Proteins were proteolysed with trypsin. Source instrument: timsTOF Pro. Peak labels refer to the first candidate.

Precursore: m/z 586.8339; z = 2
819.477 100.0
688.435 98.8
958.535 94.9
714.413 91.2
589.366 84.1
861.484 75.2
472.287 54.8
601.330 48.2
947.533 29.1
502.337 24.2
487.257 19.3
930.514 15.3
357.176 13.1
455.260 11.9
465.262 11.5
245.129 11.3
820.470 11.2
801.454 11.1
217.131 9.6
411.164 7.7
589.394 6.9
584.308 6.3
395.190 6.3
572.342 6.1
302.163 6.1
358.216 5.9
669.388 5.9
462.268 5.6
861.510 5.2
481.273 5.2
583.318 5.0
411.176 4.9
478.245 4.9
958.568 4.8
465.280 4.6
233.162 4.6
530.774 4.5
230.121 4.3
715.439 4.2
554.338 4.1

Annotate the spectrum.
{"y4": 472.287, "y5 +E": 601.330, "y6 +I": 714.413, "y7 +F": 861.484, "y8 +P": 958.535, "b5": 572.342, "y4-NH3": 455.260, "y5-H2O": 583.318, "y5-NH3": 584.308, "b5-H2O": 554.338, "int PF": 245.129, "int PFIE": 487.257}

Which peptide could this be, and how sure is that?
#1 TIPFIEPLSR	99%

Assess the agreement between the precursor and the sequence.
Calculation gives m/z 586.8373, hence an error of -5.8 ppm.